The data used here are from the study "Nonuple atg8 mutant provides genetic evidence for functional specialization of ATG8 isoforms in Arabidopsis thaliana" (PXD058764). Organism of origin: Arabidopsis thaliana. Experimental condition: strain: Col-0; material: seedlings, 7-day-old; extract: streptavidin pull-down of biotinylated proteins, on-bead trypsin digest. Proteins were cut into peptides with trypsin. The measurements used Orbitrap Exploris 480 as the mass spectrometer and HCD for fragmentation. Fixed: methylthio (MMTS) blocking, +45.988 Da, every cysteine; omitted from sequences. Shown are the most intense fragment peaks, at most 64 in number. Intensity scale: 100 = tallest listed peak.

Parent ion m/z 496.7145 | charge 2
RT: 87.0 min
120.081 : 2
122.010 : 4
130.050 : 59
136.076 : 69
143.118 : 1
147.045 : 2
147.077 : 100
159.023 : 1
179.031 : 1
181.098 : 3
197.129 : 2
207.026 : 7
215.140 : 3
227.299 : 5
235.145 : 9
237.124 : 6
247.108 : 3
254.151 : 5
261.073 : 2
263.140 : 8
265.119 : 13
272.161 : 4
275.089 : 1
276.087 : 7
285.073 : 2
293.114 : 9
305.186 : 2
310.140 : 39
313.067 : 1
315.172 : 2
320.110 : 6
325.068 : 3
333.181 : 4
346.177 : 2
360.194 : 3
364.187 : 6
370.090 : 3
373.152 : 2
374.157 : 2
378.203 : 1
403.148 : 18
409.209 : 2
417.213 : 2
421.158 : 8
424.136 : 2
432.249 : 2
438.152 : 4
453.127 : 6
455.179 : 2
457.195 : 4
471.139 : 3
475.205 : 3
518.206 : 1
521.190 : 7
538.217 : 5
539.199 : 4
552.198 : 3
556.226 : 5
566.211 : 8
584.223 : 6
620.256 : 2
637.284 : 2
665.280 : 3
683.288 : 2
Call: CGLTYVYQ
Confidence in the match: 99%
Other candidates: nothing close
Formula: C44H65N9O13S2; Monoisotopic mass: 991.4143 Da; Mass error: +0.1 ppm; Measured neutral mass: 991.414 Da; Cleavage: one end was not made by the enzyme; Residues whose order the peaks leave open: C1-G2
Peak annotations: 147.08 y1 | 310.14 y2 | 409.21 y3 | 207.03 b2 | 320.11 b3 | 421.16 b4 | 584.22 b5 | 683.29 b6 | 130.05 y1-NH3 | 293.11 y2-NH3 | 403.15 b4-H2O | 566.21 b5-H2O | 665.28 b6-H2O | 122.01 a1 | 179.03 a2 | 556.23 a5 | 197.13 int(LT-H2O) | 215.14 int(LT) | 235.15 int(YV-CO) | 237.12 int(TY-CO) | 247.11 int(TY-H2O) | 254.15 int(GLT-H2O) | 263.14 int(YV) | 265.12 int(TY) | 272.16 int(GLT) | 346.18 int(TYV-H2O) | 360.19 int(LTY-H2O) | 364.19 int(TYV) | 378.20 int(LTY) | 136.08 immonium Y